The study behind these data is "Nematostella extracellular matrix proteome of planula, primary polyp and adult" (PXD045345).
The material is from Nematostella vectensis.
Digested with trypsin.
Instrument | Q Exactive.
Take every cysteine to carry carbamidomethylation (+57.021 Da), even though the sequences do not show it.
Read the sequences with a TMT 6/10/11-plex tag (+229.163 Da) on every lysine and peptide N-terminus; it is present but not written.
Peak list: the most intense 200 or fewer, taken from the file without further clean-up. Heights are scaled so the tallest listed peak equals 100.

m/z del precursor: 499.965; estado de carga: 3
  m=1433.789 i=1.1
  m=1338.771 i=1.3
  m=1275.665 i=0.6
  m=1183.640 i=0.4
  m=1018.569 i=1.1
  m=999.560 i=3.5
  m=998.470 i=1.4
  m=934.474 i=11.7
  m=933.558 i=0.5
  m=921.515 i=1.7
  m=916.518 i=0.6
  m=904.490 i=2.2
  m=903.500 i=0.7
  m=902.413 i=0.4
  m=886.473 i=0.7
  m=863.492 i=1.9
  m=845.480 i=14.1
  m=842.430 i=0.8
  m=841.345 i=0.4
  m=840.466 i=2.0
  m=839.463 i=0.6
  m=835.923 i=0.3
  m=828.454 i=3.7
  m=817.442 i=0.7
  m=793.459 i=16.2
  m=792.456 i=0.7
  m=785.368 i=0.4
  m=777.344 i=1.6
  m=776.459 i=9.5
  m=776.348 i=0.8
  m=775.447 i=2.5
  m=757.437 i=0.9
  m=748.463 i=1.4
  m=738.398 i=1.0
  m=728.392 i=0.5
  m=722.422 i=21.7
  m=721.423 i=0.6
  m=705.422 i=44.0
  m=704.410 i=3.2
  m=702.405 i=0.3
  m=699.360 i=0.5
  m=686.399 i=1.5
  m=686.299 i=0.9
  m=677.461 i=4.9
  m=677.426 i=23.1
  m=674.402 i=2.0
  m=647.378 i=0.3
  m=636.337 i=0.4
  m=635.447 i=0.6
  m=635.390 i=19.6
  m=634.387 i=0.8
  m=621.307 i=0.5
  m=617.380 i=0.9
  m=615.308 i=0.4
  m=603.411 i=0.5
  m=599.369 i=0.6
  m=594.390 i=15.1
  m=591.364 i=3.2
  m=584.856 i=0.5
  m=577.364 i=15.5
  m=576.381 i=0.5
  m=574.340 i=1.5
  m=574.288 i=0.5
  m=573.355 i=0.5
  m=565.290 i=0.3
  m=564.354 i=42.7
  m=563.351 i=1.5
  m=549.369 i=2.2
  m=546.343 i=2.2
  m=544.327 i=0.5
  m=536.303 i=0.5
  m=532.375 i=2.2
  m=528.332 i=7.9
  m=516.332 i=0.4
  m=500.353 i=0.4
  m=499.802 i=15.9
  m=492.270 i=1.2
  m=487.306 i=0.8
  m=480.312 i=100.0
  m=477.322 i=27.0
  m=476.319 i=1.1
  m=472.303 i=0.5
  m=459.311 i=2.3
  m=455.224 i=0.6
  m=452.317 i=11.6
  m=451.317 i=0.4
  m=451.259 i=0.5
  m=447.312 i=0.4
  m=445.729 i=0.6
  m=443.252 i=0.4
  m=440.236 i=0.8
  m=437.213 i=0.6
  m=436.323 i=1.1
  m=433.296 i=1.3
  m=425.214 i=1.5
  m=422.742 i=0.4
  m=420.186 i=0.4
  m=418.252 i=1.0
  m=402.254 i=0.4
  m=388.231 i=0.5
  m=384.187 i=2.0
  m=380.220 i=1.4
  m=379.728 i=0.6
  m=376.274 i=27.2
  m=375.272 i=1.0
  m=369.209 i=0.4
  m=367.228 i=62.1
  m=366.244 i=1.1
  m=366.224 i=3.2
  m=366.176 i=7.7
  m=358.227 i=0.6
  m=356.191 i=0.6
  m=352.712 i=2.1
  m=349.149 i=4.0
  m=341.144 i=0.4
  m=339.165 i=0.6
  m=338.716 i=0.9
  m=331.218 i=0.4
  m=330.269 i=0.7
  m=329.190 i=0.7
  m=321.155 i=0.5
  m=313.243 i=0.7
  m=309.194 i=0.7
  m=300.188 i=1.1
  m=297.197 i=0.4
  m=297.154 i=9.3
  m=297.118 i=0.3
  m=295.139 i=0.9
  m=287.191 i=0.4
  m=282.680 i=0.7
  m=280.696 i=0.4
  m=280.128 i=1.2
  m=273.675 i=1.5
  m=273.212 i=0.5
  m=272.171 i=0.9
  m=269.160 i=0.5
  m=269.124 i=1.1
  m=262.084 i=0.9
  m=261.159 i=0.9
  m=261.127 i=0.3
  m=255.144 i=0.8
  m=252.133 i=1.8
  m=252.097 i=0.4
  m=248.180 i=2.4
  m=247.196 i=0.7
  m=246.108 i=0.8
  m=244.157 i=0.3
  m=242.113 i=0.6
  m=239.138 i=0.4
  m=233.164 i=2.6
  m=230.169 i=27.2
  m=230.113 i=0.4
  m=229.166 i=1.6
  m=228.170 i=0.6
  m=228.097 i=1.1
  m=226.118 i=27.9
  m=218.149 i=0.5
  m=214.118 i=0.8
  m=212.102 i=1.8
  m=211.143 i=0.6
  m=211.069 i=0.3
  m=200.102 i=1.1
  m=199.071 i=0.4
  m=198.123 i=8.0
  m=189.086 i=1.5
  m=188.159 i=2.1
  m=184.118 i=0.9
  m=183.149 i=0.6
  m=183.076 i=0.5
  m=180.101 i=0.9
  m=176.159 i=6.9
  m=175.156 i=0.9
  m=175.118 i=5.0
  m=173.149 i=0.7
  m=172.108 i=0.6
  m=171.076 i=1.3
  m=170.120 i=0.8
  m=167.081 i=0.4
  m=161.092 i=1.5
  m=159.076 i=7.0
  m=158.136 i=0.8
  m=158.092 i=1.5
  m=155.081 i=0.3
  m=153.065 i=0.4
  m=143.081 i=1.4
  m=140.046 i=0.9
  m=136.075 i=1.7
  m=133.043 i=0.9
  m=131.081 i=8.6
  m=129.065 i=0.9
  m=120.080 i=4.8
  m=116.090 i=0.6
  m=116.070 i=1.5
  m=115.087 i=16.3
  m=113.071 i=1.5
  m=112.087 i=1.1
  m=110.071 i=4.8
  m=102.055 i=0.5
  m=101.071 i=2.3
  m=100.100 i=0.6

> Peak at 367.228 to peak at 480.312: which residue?
A residue mass of 113.084, that of leucine or isoleucine (L/I), matches the observed gap of 113.084.

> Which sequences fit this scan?
HIPQASASTK [very high, 99%]

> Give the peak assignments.
y1: 376.27
y2: 477.32
y3: 564.35
y3(2+): 282.68
y4: 635.39
y5: 722.42
y6: 793.46
y7: 921.52
y8: 1018.57
b1: 367.23
b1(2+): 184.12
b2: 480.31
b3: 577.36
b4: 705.42
b5: 776.46
b6: 863.49
y2-H2O: 459.31
y3-H2O: 546.34
y3-H2O(2+): 273.68
y4-H2O: 617.38
y4-H2O(2+): 309.19
y5-H2O: 704.41
y5-H2O(2+): 352.71
y6-H2O: 775.45
y6-H2O(2+): 388.23
y7-H2O: 903.50
y7-NH3: 904.49
b5-H2O(2+): 379.73
b5-NH3(2+): 380.22
b6-H2O: 845.48
b7-H2O: 916.52
a2: 452.32
a3: 549.37
a4: 677.43
a5: 748.46
internal AS-CO: 131.08
internal AS: 159.08
internal ST-CO: 161.09
internal ST-H2O: 171.08
internal QA-CO: 172.11
internal IP-CO: 183.15
internal ST: 189.09
internal PQ-CO: 198.12
internal QA: 200.10
internal IP: 211.14
internal ASA-H2O: 212.10
internal PQ: 226.12
internal SAS-H2O: 228.10
internal ASA: 230.11
internal SAS: 246.11
internal PQA: 297.15
internal PQAS: 384.19
internal PQASA: 455.22
imm. Q: 101.07
imm. H: 110.07
intact tag: 230.17

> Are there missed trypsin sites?
Zero missed sites.